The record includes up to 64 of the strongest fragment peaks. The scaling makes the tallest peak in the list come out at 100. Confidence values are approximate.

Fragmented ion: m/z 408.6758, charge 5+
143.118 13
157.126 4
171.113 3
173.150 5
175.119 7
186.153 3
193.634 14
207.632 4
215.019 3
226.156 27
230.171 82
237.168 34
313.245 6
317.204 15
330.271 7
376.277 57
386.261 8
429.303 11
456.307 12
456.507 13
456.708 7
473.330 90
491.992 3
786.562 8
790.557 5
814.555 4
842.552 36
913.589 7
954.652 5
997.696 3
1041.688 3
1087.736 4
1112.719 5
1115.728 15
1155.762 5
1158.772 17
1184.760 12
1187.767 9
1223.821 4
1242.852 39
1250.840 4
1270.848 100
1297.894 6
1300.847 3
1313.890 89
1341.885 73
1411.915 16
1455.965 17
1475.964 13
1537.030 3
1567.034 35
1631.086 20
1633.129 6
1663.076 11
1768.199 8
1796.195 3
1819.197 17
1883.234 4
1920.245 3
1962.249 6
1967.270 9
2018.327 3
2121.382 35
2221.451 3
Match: SPAK[TMT6plex]AK[TMT6plex]APK[TMT6plex]PK[TMT6plex] (toss-up)
Ions assigned: 230.17 [cleaved tag], 237.17 [y2^2+], 376.28 [y1], 456.31 [y2-NH3], 473.33 [y2], 786.56 [int. K[TMT6plex]AK[TMT6plex]], 954.65 [int. PAK[TMT6plex]AK[TMT6plex]], 1041.69 [b6], 1112.72 [b7], 1567.03 [b9]

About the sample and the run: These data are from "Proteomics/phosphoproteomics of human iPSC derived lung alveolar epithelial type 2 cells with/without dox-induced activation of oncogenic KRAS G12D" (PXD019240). This sample is of Homo sapiens origin. Recorded for this sample: strain: iPSC line with NKX2-1 GFP and SFTPC tdTomato reporters; material: iPSC-derived alveolar epithelial type 2 cells; genotype: doxycycline-inducible KRAS G12D in AAVS1; extract: phosphopeptide enrichment; tmt mix: doxycycline vs vehicle. Protease used: trypsin. MS/MS acquired on Q Exactive HF-X. Processing: isotope clusters collapsed and converted to charge 1; other peaks left as measured.